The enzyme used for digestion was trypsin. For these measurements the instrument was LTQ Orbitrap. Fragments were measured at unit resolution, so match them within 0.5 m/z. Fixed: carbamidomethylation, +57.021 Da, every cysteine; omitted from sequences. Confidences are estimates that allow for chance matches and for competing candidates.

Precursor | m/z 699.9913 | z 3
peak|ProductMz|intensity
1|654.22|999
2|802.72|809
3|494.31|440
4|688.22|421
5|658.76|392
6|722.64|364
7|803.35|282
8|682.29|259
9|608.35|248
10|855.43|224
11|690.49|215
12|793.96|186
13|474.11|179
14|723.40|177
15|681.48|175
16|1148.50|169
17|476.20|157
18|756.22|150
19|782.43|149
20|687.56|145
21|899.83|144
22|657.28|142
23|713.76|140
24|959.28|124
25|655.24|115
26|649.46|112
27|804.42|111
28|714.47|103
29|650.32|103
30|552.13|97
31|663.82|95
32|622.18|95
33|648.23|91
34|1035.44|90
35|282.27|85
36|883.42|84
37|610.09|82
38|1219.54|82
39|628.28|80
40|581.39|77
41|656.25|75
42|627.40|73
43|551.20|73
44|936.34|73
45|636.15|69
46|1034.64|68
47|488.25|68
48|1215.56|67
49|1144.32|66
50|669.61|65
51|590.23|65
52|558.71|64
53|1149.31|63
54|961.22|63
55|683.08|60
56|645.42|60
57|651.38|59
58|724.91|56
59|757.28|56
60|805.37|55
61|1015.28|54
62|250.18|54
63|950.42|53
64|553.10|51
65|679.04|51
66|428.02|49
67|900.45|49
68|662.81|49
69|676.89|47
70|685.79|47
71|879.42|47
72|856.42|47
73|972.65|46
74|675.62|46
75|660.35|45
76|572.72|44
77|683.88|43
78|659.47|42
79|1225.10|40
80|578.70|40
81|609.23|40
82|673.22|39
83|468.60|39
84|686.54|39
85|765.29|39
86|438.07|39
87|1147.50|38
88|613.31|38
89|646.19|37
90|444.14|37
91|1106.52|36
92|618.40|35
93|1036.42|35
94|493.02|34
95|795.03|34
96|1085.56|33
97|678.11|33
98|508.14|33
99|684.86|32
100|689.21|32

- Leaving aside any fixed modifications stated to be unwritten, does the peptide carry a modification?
  Yes, the following: a heavy SILAC label on R17.

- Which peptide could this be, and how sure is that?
  1. HFIMQVVCEATQCPDTR[Label:13C(6)], firm

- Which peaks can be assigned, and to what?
  282.27 y2+, 494.31 y4+, 654.22 y5+, 782.43 y6+, 883.42 y7+, 622.18 y10++, 657.28 b5+, 756.22 b6+, 855.43 b7+, 1215.56 b10+, 608.35 b10++, 658.76 b11++, 722.64 b12++, 802.72 b13++, 959.28 b16++, 476.20 y4-H2O+, 713.76 b12-H2O++, 793.96 b13-H2O++, 899.83 b15-H2O++, 655.24 y5+ iso1, 757.28 b6+ iso1, 856.42 b7+ iso1

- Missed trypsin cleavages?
  There are none.

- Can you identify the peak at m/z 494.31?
  For m/z 494.31, the assignment is y4+: the last 4 residues (PDTR), charge 1+.

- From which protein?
  Importin subunit beta-1 (Kpnb1, P70168), residues 216 to 232.

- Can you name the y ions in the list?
  y2, y4, y5, y6, y7 and y10.